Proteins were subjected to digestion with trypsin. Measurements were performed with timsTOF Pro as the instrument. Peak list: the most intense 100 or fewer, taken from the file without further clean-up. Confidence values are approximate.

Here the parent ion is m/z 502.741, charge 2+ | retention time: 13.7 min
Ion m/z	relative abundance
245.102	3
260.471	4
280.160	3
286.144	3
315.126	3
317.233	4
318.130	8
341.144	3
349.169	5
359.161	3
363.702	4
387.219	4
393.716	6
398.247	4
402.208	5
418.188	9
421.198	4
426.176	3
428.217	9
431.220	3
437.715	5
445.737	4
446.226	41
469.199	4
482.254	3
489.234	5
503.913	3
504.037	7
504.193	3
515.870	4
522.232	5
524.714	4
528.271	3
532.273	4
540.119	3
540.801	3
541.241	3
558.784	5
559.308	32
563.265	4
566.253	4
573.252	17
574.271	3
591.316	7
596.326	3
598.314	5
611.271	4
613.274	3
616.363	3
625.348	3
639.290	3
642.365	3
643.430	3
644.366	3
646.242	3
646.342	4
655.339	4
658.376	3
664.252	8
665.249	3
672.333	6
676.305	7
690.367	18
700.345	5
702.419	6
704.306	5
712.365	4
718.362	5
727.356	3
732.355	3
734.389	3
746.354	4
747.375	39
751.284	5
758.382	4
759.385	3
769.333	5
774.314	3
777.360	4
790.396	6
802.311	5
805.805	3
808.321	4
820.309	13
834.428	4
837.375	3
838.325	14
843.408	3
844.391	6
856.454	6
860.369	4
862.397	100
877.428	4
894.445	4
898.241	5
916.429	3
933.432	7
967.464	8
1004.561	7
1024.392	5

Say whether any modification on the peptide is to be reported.
No, nothing to report.

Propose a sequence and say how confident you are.
AADGMLPDSK [0.99]

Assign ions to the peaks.
349.169,y3
446.226,y4
559.308,y5
280.160,y5^2
747.375,y7
862.397,y8
933.432,y9
315.126,b4
428.217,y4-H2O
672.333,y6-H2O
844.391,y8-H2O
541.241,b6-H2O

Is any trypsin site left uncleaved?
None were missed.